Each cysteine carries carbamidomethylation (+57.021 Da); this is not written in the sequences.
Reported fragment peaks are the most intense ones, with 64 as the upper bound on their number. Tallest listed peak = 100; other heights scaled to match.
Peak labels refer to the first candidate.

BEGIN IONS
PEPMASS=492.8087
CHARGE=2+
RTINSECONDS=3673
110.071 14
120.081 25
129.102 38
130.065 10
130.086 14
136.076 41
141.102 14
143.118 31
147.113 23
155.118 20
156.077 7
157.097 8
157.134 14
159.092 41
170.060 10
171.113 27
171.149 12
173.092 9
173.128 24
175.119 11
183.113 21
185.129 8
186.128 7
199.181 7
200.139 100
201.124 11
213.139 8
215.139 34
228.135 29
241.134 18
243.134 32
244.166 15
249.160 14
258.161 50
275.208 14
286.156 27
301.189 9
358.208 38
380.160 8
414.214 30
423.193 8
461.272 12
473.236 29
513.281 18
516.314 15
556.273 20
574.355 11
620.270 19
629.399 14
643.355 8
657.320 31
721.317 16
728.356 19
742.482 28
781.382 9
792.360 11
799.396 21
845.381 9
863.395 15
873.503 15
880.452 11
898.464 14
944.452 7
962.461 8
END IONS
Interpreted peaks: 147.113 = y1 +K; 516.314 = y5; 629.399 = y6 +L; 742.482 = y7 +L; 243.134 = b2 +LE; 129.102 = y1-H2O; 130.086 = y1-NH3; 215.139 = a2
Proposed peptides:
- LELLGNVVK [probable, 90%]
Mods: none | Matched intensity: 16% | Cleavages seen: 4 of 8 | Protein: Chemotaxis protein CheA (GQ588_11660, A0A857DPU8) | Protein positions: 200-208 | Species: Dehalobacter restrictus | Order taken from the database: L1-E2, G5-V8

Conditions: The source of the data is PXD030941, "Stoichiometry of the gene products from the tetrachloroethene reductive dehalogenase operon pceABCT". organism=Dehalobacter restrictus. Enzyme used for proteolysis: trypsin. Spectra were recorded on Orbitrap Exploris 480 using HCD fragmentation.